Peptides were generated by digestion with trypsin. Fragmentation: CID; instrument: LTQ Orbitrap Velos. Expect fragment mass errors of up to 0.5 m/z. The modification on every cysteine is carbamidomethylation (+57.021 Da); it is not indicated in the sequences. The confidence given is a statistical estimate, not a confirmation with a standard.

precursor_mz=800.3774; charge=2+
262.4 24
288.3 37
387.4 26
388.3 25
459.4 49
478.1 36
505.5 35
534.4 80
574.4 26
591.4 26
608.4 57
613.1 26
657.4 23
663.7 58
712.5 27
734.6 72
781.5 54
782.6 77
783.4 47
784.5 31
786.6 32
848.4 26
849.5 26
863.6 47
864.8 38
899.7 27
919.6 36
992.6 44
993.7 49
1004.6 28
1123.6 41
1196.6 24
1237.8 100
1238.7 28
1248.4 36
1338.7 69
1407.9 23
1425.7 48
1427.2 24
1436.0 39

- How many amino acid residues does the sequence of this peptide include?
  It has 13 residues.

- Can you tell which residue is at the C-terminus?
  R = arginine.

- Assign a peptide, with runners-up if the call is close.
  NFTNMEEAEFVLR - 99%

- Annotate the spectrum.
  b2	262.4
y2	288.3
y3	387.4
y4	534.4
b5-NH3	591.4
b5	608.4
y5	663.7
y6	734.6
b7-H2O	848.4
b7-NH3	849.5
y7	863.6
y8	992.6
y9	1123.6
b10-NH3	1196.6
y10	1237.8
y10 iso1	1238.7
y11	1338.7
b12	1425.7

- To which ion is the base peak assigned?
  The m/z 1237.8 peak is y10, meaning the last 10 residues (NMEEAEFVLR), charge 1+.

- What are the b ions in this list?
  b2, b5 and b12.

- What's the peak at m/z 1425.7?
  Peak m/z 1425.7 -> b12: the first 12 residues (NFTNMEEAEFVL), charge 1+.

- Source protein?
  TROVE domain-containing protein (A0A8R1WIG7), residues 494 to 506.